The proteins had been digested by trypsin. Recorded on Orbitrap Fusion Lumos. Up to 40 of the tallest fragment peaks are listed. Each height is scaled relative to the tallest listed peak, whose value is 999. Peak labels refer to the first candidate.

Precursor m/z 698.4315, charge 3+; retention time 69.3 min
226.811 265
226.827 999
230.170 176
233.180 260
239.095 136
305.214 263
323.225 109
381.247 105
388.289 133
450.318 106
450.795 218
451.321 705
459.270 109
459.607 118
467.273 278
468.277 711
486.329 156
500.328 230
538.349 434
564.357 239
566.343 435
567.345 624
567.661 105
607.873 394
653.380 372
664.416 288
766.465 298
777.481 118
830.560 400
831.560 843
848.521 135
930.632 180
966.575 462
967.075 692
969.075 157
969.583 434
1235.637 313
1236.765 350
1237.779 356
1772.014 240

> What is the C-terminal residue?
Lysine [K].

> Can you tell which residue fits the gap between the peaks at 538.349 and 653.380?
Between the peaks lies a gap of 115.031, matching aspartate (D), for which the residue mass is 115.027.

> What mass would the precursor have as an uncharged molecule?
With 1.00728 as the proton mass, (m/z − 1.00728) × 3 = 2092.273 Da.

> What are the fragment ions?
m/z 451.321: y1 +K(+304.21)
m/z 538.349: y2 +S
m/z 653.380: y3 +D
m/z 766.465: y4 +I
m/z 966.575: y6 +SL
m/z 450.795: b2(2+) +(+304.21)-K(+304.21)Y
m/z 500.328: b3(2+) +V
m/z 564.357: b4(2+) +Q
m/z 607.873: b5(2+) +S
m/z 664.416: b6(2+) +L
m/z 305.214: whole tag

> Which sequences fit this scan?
{"(+304.21)-K(+304.21)YVQSLIDSK(+304.21)": "high"}

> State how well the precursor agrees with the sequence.
Compared with the calculated m/z (698.4311), the error amounts to +0.6 ppm.

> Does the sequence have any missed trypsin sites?
Yes, 1; the enzyme did not cut after K1.

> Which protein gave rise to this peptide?
DUF2799 domain-containing protein (Bd3567, Q6MHH7), residues 157 to 166.

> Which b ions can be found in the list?
b2, b3, b4, b5 and b6.